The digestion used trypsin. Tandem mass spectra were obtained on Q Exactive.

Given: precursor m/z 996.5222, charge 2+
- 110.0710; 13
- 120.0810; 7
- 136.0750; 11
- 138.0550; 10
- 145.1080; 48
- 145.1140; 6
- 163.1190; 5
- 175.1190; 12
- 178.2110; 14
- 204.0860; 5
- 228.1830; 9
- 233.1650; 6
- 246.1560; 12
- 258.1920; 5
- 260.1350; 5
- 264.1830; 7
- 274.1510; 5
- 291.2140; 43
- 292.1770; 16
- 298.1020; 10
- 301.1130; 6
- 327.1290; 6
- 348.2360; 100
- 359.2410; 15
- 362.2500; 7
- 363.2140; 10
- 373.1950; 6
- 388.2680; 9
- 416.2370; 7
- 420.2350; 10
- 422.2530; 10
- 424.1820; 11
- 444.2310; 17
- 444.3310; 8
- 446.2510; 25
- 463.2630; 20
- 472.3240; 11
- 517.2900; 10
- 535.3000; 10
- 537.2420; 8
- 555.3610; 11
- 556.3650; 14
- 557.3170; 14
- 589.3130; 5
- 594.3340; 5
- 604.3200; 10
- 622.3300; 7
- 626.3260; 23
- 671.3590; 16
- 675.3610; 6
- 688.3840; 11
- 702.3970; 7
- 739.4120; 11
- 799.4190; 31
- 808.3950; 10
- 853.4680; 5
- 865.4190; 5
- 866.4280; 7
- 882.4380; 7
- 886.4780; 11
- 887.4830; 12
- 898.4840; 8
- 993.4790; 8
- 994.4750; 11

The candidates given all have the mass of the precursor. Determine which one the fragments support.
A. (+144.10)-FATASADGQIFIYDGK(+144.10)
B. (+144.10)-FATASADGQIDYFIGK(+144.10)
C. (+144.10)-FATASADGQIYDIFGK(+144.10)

(+144.10)-FATASADGQIFIYDGK(+144.10), labeled A. Matched b and y ions: 13 for A, 10 for B and 10 for C.

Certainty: 0.99
Fragment ions: 120.0810 = F immonium | 136.0750 = Y immonium | 145.1080 = whole tag | 264.1830 = a_1 | 291.2140 = y_1 | 292.1770 = b_1 | 301.1130 = DGQ internal | 348.2360 = y_2 | 363.2140 = b_2 | 446.2510 = b_3-H2O | 463.2630 = y_3 | 517.2900 = b_4-H2O | 535.3000 = b_4 | 594.3340 = a_5 | 604.3200 = b_5-H2O | 622.3300 = b_5 | 626.3260 = y_4 | 675.3610 = b_6-H2O | 739.4120 = y_5 | 808.3950 = b_7 | 865.4190 = b_8 | 886.4780 = y_6 | 887.4830 = y_6 isotope | 993.4790 = b_9